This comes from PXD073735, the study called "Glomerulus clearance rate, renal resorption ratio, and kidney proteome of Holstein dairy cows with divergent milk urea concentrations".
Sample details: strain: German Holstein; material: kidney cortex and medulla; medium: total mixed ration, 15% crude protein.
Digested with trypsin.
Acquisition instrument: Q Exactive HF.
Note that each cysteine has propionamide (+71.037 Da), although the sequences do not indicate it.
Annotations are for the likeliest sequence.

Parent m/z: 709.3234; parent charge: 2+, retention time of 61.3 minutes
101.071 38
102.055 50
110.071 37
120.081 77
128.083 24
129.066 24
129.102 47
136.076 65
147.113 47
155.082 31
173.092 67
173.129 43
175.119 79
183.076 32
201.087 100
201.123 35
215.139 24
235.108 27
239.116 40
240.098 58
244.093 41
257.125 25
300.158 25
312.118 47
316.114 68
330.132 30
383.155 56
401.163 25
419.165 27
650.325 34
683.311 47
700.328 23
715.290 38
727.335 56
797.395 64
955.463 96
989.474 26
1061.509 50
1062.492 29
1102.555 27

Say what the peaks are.
175.119,y1
650.325,y5
797.395,y6
955.463,y8
201.087,b2
316.114,b3
183.076,b2-18
173.092,a2
700.328,parent-18^2
102.055,imm. E
120.081,imm. F

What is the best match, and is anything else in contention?
AEDFGTFTCSIR
Confidence: firm
Not ruled out: none

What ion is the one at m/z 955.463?
Peak m/z 955.463 -> y8: the last 8 residues (GTFTCSIR), charge 1+.

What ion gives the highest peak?
The signal at m/z 201.087 is annotated b2: the first 2 residues (AE), charge 1+.